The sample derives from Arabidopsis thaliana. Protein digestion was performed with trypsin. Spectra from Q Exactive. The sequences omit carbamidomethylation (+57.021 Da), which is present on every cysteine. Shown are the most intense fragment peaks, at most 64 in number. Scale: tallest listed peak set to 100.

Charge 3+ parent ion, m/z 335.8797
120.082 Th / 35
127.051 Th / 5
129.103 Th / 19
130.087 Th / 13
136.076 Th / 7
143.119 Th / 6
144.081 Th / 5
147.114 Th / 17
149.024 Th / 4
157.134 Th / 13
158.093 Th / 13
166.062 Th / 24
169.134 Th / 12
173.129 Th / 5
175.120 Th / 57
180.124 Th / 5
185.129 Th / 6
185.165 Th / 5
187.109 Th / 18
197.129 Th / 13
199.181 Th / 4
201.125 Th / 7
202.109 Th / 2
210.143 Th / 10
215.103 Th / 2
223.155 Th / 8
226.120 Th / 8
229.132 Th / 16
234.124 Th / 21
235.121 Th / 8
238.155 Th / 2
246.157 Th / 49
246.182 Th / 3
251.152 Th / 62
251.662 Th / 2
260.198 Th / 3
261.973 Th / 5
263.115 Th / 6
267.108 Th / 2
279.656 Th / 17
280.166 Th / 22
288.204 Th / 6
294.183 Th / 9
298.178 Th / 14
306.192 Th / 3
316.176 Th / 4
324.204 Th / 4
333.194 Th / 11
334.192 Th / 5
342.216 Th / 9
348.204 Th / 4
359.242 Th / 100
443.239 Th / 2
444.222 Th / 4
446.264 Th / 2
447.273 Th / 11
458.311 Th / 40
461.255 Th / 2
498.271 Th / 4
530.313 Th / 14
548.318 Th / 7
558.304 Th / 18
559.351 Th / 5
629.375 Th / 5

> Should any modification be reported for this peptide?
No, none.

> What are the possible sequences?
1. IHPVTVLAR (99%)

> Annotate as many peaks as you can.
359.242  y3
251.152  b2
175.120  y1
246.157  y2
458.311  y4
280.166  int PVT-H2O
229.132  y2-NH3
298.178  int PVT
530.313  b5-H2O
158.093  y1-NH3
157.134  int LA-CO
197.129  int PV
169.134  int PV-CO
447.273  b4
342.216  y3-NH3
223.155  a2
235.121  int HP
201.125  int VT
548.318  b5
185.129  int LA
173.129  int VT-CO
180.124  y3++
559.351  y5
629.375  b6-H2O
348.204  b3